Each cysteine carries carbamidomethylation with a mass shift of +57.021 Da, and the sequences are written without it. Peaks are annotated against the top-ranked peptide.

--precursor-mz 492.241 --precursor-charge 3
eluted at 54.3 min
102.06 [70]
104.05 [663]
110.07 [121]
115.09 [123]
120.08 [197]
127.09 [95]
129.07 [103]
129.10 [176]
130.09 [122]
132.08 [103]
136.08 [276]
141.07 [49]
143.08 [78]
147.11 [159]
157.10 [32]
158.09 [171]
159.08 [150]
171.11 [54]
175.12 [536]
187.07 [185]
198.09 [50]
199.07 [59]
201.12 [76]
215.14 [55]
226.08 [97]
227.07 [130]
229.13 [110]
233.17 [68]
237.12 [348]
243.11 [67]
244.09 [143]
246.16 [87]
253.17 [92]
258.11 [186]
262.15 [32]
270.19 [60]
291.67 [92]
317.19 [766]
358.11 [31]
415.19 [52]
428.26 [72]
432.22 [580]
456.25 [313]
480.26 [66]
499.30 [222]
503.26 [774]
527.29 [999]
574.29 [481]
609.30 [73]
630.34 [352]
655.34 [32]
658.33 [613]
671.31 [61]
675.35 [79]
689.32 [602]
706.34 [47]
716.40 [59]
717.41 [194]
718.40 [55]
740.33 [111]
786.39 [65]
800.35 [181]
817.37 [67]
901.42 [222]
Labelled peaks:
175.12	y1
246.16	y2
317.19	y3
432.22	y4
503.26	y5
574.29	y6
689.32	y7
817.37	y8
270.19	b2
456.25	b4
527.29	b5
658.33	b6
786.39	b7
901.42	b8
158.09	y1-NH3
229.13	y2-NH3
415.19	y4-NH3
671.31	y7-H2O
800.35	y8-NH3
253.17	b2-NH3
127.09	b2-NH3++
428.26	a4
499.30	a5
630.34	a6
115.09	AA-CO internal
143.08	AA internal
159.08	GE-CO internal
187.07	GE internal
244.09	QD internal
258.11	GEA internal
102.06	Imm-E
104.05	Imm-M
Top candidate: LRGEAMQDAADAAR
Confidence: 99%
Chemical formula: C58H99N21O22S; Calculated mass: 1473.6994 Da; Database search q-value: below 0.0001; Protein match: Malonyltransferase (MT2, I1MZV4); Position in protein: 171-184; Taxon: Glycine max

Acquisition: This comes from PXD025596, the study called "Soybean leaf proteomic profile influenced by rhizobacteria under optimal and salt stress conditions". Species: Glycine max. Recorded for this sample: material: leaf; setting: growth chamber, vermiculite; time: 28 days after planting. The peptides result from digestion with trypsin. For these measurements the instrument was Q Exactive HF.